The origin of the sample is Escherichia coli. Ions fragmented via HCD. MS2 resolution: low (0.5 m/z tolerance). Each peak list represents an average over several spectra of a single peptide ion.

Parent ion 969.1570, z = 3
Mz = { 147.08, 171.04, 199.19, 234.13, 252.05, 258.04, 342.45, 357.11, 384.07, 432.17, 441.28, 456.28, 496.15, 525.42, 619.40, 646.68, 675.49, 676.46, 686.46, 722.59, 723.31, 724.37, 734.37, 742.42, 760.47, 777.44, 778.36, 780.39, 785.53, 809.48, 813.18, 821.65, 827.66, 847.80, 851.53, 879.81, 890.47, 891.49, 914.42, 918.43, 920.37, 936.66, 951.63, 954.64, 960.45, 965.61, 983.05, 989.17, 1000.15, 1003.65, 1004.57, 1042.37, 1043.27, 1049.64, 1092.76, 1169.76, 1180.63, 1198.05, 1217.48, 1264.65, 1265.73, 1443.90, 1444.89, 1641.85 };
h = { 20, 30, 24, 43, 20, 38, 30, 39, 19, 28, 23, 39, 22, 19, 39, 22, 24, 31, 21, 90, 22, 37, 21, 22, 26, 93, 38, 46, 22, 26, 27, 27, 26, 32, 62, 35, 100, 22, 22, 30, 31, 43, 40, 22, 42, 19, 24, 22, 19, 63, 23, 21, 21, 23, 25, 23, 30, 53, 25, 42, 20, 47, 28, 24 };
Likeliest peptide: SGIVVTTYEGQEPTPEDVLITDEVVSK
Probability correct: 99%
Mods: none
Formula: C127H205N29O48
Calculated monoisotopic mass: 2904.4492 Da
Share of listed intensity explained: 46%
Backbone bonds with an ion: 13 of 26
Species: Escherichia coli
Order not shown by the fragments: S1-I3, T6-E12, P13-T14, E16-V18, D22-E23
Peaks accounted for: y1 at 147.08; y2 at 234.13; y4 at 432.17; y6 at 676.46; y7 at 777.44; y8 at 890.47; y9 at 1003.65; y13 at 1443.90; y13++ at 722.59; y15 at 1641.85; b3 at 258.04; b4 at 357.11; b5 at 456.28; b12 at 1264.65; b15++ at 780.39; y7-NH3 at 760.47; y15++ or b8 at 821.65; y11 or y22-NH3++ at 1217.48; y7 isotope at 778.36; y8 isotope at 891.49; y9 isotope at 1004.57; b12 isotope at 1265.73; y13 isotope at 1444.89